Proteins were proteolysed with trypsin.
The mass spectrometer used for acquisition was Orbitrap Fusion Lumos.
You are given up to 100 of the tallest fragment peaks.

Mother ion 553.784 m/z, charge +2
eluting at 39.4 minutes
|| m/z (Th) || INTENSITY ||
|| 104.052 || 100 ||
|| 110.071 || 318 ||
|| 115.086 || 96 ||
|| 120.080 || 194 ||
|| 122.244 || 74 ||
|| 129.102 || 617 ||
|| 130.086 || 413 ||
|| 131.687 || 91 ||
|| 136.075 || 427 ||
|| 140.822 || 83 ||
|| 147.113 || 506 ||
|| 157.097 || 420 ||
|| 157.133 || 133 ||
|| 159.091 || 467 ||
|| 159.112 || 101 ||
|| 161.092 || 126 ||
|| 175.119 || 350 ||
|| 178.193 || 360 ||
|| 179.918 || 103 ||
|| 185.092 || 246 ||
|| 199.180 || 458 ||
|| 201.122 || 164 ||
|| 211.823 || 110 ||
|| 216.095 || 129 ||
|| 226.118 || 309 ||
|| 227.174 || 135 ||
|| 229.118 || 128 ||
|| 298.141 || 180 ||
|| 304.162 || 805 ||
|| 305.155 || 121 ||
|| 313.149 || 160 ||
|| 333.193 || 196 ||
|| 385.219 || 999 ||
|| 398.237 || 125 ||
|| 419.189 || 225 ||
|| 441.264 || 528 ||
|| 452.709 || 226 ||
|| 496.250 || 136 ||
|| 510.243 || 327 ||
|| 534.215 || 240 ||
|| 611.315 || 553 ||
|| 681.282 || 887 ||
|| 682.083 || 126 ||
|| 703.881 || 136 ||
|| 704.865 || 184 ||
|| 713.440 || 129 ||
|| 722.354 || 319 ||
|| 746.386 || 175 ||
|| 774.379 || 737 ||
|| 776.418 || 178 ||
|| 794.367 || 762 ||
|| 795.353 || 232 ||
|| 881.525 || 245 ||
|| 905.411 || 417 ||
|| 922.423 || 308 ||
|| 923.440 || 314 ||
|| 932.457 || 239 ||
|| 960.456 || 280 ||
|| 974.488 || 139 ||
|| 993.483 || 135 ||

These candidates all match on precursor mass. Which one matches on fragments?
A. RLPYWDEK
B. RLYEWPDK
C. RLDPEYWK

C, namely RLDPEYWK. b and y ions matched to peaks: 3 for A, 3 for B and 10 for C.

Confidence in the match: very high
Peaks accounted for: [(385.219, "b3"), (774.379, "b6"), (129.102, "y1-H2O"), (611.315, "b5"), (147.113, "y1"), (159.091, "imm W"), (136.075, "imm Y"), (130.086, "y1-NH3"), (722.354, "y5"), (960.456, "b7"), (932.457, "y7-H2O"), (419.189, "y6++"), (333.193, "y2"), (746.386, "a6"), (313.149, "y4++"), (496.250, "y3")]